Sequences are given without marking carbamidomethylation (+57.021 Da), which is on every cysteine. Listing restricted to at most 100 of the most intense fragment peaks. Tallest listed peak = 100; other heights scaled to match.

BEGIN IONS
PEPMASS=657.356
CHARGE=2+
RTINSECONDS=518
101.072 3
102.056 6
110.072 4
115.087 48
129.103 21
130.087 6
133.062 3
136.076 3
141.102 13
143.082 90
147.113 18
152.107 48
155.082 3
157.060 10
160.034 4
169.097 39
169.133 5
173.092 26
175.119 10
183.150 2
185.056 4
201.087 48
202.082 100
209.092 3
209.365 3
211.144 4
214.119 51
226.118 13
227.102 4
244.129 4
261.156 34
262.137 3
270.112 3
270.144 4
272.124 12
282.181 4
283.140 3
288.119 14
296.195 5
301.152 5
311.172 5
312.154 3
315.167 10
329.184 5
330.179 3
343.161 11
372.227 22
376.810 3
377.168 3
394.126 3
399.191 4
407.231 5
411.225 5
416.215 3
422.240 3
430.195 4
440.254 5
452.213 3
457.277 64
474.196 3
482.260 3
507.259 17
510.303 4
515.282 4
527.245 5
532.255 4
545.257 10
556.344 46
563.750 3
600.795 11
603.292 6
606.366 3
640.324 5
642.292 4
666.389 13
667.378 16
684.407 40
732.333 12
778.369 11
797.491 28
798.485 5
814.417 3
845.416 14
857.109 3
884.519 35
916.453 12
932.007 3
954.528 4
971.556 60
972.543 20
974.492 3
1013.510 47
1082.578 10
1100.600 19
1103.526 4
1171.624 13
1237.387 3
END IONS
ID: AAAESSIQVK[Crotonyl]NK
Confidence: very strong, 99%
Mods: crotonylation on K10; Molecular formula: C56H96N16O20; Calculated monoisotopic mass: 1312.6987 Da; Share of listed intensity explained: 56%; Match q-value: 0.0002; Protein's organism: Escherichia coli
Explained peaks:
101.072 → immonium Q
102.056 → immonium E
115.087 → a2+
129.103 → y1-H2O+
130.087 → y1-NH3+
143.082 → b2+
147.113 → y1+
173.092 → int AE-CO
201.087 → int AE
214.119 → b3+
244.129 → y2-NH3+
261.156 → y2+
272.124 → int AAE
288.119 → int AES
296.195 → int VK[Crotonyl]
311.172 → int K[Crotonyl]N
315.167 → a4+
329.184 → int SIQ
343.161 → b4+
416.215 → int SSIQ
430.195 → b5+
440.254 → y3-NH3+
457.277 → y3+
556.344 → y4+
667.378 → y5-NH3+
684.407 → y5+
797.491 → y6+
884.519 → y7+
954.528 → y8-NH3+
971.556 → y8+
1082.578 → y9-H2O+
1100.600 → y9+
1171.624 → y10+

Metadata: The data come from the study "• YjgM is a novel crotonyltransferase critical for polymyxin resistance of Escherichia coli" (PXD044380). This one is from Escherichia coli. Recorded for this sample: material: whole-cell protein; genotype: wild type; extract: crotonyl-lysine peptide enrichment. The proteins had been digested by trypsin. Run on Q Exactive, fragmented with HCD.